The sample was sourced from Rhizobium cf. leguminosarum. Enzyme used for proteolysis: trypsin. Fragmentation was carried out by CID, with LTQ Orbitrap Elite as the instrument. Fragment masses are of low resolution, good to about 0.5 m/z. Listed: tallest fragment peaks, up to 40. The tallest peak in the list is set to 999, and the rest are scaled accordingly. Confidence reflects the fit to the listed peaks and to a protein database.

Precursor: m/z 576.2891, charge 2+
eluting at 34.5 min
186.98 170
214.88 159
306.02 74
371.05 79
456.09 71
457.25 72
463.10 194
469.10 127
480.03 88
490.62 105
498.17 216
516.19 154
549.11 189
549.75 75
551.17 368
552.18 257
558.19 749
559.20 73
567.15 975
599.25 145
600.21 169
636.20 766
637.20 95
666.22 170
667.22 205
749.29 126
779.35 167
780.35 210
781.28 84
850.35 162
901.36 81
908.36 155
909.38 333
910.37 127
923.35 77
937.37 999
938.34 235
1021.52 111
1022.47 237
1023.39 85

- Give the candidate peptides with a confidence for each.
  TLSTISNEMR
Assignment confidence: firm, 99%

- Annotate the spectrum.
  306.02	y2
549.11	y4
636.20	y5
749.29	y6
850.35	y7
937.37	y8
469.10	y8(2+)
516.19	b5
498.17	b5-H2O
186.98	a2
567.15	prec-H2O(2+)
637.20	y5 M+1
938.34	y8 M+1

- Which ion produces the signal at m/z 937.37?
  The m/z 937.37 peak is y8, meaning the last 8 residues (STISNEMR), charge 1+.

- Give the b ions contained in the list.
  b5.

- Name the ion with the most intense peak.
  m/z 937.37 is assigned as y8, that is, the last 8 residues (STISNEMR), charge 1+.